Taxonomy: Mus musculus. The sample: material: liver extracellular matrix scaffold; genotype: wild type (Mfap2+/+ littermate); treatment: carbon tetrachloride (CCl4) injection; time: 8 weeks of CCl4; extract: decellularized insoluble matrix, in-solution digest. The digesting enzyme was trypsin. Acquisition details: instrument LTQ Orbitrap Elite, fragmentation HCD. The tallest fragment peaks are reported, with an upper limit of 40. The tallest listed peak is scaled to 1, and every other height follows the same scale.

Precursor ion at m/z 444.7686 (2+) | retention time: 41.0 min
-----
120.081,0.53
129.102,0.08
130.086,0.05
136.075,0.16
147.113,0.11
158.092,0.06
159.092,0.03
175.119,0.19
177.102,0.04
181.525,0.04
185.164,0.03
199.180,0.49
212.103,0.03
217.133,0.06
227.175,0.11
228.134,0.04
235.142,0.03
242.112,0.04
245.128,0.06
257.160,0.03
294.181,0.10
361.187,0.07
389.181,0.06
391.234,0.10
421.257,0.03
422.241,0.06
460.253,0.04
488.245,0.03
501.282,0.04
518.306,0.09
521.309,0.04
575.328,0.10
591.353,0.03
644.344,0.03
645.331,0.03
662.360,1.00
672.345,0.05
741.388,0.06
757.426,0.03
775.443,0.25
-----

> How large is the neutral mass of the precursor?
887.523 Da, which is the difference m/z − 1.00728 multiplied by 2.

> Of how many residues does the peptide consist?
Peptide length = 8 residues.

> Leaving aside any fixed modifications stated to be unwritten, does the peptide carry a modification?
No.

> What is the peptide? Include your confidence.
ILSGPFVR, 99%

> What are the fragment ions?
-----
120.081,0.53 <imm F>
129.102,0.08 <?>
130.086,0.05 <?>
136.075,0.16 <?>
147.113,0.11 <?>
158.092,0.06 <y1-NH3>
159.092,0.03 <?>
175.119,0.19 <y1>
177.102,0.04 <?>
181.525,0.04 <?>
185.164,0.03 <?>
199.180,0.49 <a2>
212.103,0.03 <?>
217.133,0.06 <PF-CO internal>
227.175,0.11 <b2>
228.134,0.04 <?>
235.142,0.03 <?>
242.112,0.04 <SGP internal>
245.128,0.06 <PF internal>
257.160,0.03 <y2-NH3>
294.181,0.10 <?>
361.187,0.07 <?>
389.181,0.06 <SGPF internal>
391.234,0.10 <?>
421.257,0.03 <y3>
422.241,0.06 <?>
460.253,0.04 <?>
488.245,0.03 <?>
501.282,0.04 <y4-NH3>
518.306,0.09 <y4>
521.309,0.04 <?>
575.328,0.10 <y5>
591.353,0.03 <?>
644.344,0.03 <y6-H2O>
645.331,0.03 <y6-NH3>
662.360,1.00 <y6>
672.345,0.05 <?>
741.388,0.06 <?>
757.426,0.03 <y7-H2O>
775.443,0.25 <y7>
-----

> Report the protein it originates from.
Trifunctional purine biosynthetic protein adenosine-3 (Gart, Q64737), residues 898 to 905.

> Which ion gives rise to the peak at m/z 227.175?
m/z 227.175, ion b2, the first 2 residues (IL), charge 1+.